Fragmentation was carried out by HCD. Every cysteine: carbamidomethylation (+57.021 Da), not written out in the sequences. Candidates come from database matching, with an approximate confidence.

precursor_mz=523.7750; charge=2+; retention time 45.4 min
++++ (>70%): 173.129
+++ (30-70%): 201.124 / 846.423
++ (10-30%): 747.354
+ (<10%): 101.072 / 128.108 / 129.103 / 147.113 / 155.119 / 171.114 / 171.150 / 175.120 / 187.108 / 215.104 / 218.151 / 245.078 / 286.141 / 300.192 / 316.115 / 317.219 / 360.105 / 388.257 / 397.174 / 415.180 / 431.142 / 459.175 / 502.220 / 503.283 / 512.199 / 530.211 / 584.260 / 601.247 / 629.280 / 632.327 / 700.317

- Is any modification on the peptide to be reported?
  Yes: deamidation on N6.

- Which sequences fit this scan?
  TVVDEN[+0.9840]AVAK
Confidence in the match: 0.99
Competing matches: none

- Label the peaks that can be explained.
  147.113 y1, 218.151 y2, 317.219 y3, 388.257 y4, 503.283 y5, 632.327 y6, 747.354 y7, 846.423 y8, 201.124 b2, 300.192 b3, 129.103 y1-H2O, 173.129 a2, 171.114 internal AV, 187.108 internal VD-CO, 215.104 internal VD, 245.078 internal DE, 286.141 internal N[+0.9840]AV, 316.115 internal EN[+0.9840]A, 360.105 internal DEN[+0.9840], 415.180 internal EN[+0.9840]AV, 431.142 internal DEN[+0.9840]A, 459.175 internal VDEN[+0.9840]

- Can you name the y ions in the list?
  y1, y2, y3, y4, y5, y6, y7 and y8.